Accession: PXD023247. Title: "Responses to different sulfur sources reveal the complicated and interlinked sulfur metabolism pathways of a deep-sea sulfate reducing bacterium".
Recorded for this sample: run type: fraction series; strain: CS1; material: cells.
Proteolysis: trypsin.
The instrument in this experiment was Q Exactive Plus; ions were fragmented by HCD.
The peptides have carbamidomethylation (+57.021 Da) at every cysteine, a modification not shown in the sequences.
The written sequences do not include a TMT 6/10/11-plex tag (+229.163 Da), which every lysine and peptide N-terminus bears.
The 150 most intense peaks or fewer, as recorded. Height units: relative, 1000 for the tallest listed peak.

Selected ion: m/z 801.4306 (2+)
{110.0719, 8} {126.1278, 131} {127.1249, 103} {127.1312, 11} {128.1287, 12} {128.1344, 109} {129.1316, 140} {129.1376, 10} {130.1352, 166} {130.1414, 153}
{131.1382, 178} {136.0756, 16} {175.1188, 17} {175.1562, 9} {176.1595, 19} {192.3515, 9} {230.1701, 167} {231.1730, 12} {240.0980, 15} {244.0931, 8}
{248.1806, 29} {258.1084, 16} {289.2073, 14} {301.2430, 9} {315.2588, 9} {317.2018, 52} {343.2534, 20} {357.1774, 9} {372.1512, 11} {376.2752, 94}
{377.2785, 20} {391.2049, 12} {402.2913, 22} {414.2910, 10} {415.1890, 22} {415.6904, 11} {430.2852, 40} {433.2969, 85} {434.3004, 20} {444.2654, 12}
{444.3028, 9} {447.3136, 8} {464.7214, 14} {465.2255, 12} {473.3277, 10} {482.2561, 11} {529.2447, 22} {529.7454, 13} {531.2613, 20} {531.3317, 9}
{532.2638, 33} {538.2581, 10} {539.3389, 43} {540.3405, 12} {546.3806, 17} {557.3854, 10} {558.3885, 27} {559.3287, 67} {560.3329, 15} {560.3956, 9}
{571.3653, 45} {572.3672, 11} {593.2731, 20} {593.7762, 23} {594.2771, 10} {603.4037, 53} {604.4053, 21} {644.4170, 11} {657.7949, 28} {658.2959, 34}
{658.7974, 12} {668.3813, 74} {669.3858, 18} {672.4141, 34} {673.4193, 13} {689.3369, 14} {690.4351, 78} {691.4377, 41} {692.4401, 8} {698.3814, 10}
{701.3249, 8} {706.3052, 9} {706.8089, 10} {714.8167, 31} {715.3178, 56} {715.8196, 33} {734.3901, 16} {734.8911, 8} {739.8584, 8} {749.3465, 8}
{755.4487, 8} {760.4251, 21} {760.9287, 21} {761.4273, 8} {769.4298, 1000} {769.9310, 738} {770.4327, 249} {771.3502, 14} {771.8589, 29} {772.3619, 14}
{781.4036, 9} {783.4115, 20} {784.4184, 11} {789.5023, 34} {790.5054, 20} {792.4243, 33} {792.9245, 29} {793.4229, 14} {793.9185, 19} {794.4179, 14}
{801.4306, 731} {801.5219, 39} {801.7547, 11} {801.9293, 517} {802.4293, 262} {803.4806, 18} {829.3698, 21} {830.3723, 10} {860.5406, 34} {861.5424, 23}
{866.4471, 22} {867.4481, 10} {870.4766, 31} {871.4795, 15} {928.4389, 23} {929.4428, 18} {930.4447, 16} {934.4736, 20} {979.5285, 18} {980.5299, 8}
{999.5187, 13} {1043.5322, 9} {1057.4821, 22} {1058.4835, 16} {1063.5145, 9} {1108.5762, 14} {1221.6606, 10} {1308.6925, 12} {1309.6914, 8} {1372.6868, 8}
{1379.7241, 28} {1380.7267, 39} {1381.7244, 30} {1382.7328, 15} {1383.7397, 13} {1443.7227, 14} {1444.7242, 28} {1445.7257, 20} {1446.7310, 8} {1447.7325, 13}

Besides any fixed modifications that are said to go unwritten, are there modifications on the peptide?
Yes, this peptide carries oxidation on M5.

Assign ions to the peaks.
376.2752 (y1+ +K) | 539.3389 (y2+ +Y) | 668.3813 (y3+ +E) | 783.4115 (y4+ +D) | 1043.5322 (y6+ +LM(ox)) | 317.2018 (b1+ +S) | 430.2852 (b2+ +I) | 559.3287 (b3+ +E) | 672.4141 (b4+ +L) | 934.4736 (b6+ +M(ox)D) | 1063.5145 (b7+ +E) | 866.4471 (y5-CH4SO+) | 979.5285 (y6-CH4SO+) | 1108.5762 (y7-CH4SO+) | 1221.6606 (y8-CH4SO+) | 755.4487 (b5-CH4SO+) | 870.4766 (b6-CH4SO+) | 999.5187 (b7-CH4SO+) | 289.2073 (a1+) | 402.2913 (a2+) | 531.3317 (a3+) | 644.4170 (a4+) | 769.4298 (p-CH4SO++) | 792.4243 (p-H2O++) | 801.4306 (p++) | 136.0756 (Y immonium) | 230.1701 (whole tag) | 126.1278 (tag reporter) | 127.1249 (tag reporter) | 127.1312 (tag reporter) | 128.1287 (tag reporter) | 128.1344 (tag reporter) | 129.1316 (tag reporter) | 129.1376 (tag reporter) | 130.1352 (tag reporter) | 130.1414 (tag reporter) | 131.1382 (tag reporter) | 231.1730 (whole tag isotope) | 377.2785 (y1+ isotope) | 540.3405 (y2+ isotope) | 560.3329 (b3+ isotope) | 669.3858 (y3+ isotope) | 673.4193 (b4+ isotope) | 769.9310 (p-CH4SO++ isotope) | 770.4327 (p-CH4SO++ 2nd isotope) | 784.4184 (y4+ isotope) | 792.9245 (p-H2O++ isotope) | 793.4229 (p-H2O++ 2nd isotope) | 793.9185 (p-H2O++ 3rd isotope) | 801.9293 (p++ isotope) | 802.4293 (p++ 2nd isotope) | 867.4481 (y5-CH4SO+ isotope) | 871.4795 (b6-CH4SO+ isotope) | 980.5299 (y6-CH4SO+ isotope)

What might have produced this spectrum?
SIELM(ox)DEYK, probability 99%

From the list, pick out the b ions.
b1, b2, b3, b4, b6 and b7.

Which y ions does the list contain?
y1, y2, y3, y4 and y6.

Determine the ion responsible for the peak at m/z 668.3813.
Ion: y3+. m/z: 668.3813. Corresponds to the last 3 residues (EYK), charge 1+.